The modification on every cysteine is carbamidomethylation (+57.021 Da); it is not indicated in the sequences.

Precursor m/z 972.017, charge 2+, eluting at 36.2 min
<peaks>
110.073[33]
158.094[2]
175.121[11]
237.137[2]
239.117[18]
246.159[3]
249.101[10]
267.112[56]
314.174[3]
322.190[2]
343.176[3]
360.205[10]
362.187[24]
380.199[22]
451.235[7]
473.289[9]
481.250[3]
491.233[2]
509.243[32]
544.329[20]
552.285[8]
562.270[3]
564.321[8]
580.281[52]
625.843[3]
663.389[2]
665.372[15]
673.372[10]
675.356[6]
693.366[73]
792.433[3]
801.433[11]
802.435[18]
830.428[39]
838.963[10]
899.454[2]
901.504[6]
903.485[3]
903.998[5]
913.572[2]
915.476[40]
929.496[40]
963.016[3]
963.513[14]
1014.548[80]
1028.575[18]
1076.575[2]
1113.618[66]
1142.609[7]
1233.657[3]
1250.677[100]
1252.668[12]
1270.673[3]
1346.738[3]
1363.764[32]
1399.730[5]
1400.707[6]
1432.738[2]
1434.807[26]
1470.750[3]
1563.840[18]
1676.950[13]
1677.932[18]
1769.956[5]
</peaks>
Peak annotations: y1 +R = 175.12, y2 +A = 246.16, y3 +N = 360.21, y4 +L = 473.29, y5 +A = 544.33, y6 +E = 673.37, y7 +Q = 801.43, y8 +N = 915.48, y9 +V = 1014.55, y10 +V = 1113.62, y11 +H = 1250.68, y11²⁺ = 625.84, y12 +L = 1363.76, y13 +A = 1434.81, y14 +E = 1563.84, y15²⁺ +L = 838.96, y16²⁺ +E = 903.49, b2 +HE = 267.11, b3 +L = 380.20, b4 +E = 509.24, b5 +A = 580.28, b6 +L = 693.37, b7 +H = 830.43, b8 +V = 929.50, b9 +V = 1028.58, b10 +N = 1142.61, b11 +Q = 1270.67, b13 +EA = 1470.75, y1-NH3 = 158.09, y3-NH3 = 343.18, y11-NH3 = 1233.66, y12-NH3 = 1346.74, b2-H2O = 249.10, b3-H2O = 362.19, b4-H2O = 491.23, b5-H2O = 562.27, b6-H2O = 675.36, b11-H2O = 1252.67, a2 = 239.12, a4 = 481.25, a5 = 552.29, a6 = 665.37, a7 = 802.44, a8 = 901.50, p-H2O²⁺ = 963.02, p-NH3²⁺ = 963.51, int(HV) = 237.14, int(LEA) = 314.17, int(ALH) = 322.19, int(EALH) = 451.24, imm. H = 110.07
Putative peptide: HELEALHVVNQEALNAR
Probability correct: 0.99
Formula: C83H135N27O27
Share of listed intensity explained: 93%
Organism: Homo sapiens
Measured neutral mass: 1942.019 Da
Order not fixed by the main ion series: none

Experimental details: Biological source: Homo sapiens. Protein digestion was performed with trypsin. Fragmentation method: HCD.